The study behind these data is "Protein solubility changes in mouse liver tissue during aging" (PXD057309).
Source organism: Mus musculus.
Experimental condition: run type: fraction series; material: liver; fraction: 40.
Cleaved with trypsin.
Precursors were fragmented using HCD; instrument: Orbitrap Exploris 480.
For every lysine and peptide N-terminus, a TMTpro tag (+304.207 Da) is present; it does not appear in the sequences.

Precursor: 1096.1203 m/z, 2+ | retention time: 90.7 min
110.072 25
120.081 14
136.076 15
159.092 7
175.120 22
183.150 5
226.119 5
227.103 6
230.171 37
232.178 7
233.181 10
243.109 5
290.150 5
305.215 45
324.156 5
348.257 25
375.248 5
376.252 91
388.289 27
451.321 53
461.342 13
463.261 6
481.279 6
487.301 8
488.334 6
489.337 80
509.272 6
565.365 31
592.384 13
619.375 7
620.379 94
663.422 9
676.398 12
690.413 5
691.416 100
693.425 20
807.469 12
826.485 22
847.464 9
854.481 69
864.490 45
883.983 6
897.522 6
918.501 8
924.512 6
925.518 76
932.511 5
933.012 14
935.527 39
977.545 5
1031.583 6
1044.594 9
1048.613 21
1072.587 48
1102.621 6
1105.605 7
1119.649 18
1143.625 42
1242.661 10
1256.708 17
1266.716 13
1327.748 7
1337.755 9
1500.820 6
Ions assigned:
451.321  y1
565.365  y2
693.425  y3
807.469  y4
864.490  y5
935.527  y6
1048.613  y7
1119.649  y8
1266.716  y9
1337.755  y10
1500.820  y11
376.252  b1
489.337  b2
620.379  b3
691.416  b4
854.481  b5
925.518  b6
1072.587  b7
1143.625  b8
1256.708  b9
1327.748  b10
676.398  y3-NH3
847.464  y5-NH3
918.501  y6-NH3
1031.583  y7-NH3
1102.621  y8-NH3
348.257  a1
461.342  a2
592.384  a3
663.422  a4
826.485  a5
897.522  a6
1044.594  a7
243.109  int NQ
290.150  int AFA
120.081  imm. F
136.076  imm. Y
305.215  cleaved tag
ID: ALMAYAFALAGNQNK [0.99]
PTMs: only the fixed ones
Molecular formula: C87[13C]14H161N21[15N]4O26S
Precursor mass error: +6.6 ppm
Explained intensity: 81%
From protein: Murinoglobulin-1 (Mug1, P28665)
Residues: 1150-1164
Protein's organism: Mus musculus
Neutral mass: 2190.226 Da
Order not shown by the fragments: none